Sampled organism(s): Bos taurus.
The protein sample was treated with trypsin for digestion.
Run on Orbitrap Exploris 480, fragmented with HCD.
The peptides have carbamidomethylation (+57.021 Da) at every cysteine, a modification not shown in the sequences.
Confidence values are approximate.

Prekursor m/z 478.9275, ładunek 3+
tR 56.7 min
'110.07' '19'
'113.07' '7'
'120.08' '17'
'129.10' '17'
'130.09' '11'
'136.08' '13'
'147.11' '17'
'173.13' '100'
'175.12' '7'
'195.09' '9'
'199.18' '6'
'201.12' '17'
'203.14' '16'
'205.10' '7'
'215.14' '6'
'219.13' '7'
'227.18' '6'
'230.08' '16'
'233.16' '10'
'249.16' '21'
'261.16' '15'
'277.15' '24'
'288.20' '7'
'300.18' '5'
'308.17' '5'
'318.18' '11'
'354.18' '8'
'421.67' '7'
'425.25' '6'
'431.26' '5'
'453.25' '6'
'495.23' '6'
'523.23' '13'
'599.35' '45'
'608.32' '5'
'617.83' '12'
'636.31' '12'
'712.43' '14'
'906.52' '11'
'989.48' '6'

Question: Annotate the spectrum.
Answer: 147.11 is y1; 431.26 is y5; 599.35 is y7; 300.18 is y7 2+; 712.43 is y8; 425.25 is y9 2+; 906.52 is y10; 617.83 is y13 2+; 201.12 is b2; 129.10 is y1-H2O; 130.09 is y1-NH3; 173.13 is a2; 195.09 is int. GH; 230.08 is int. DN; 308.17 is int. GHL; 354.18 is int. PAGGA; 453.25 is int. PAGGAV; 110.07 is imm(H)

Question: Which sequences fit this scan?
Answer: SLDNVGHLPAGGAVK
Probability correct: 99%
Could also be: none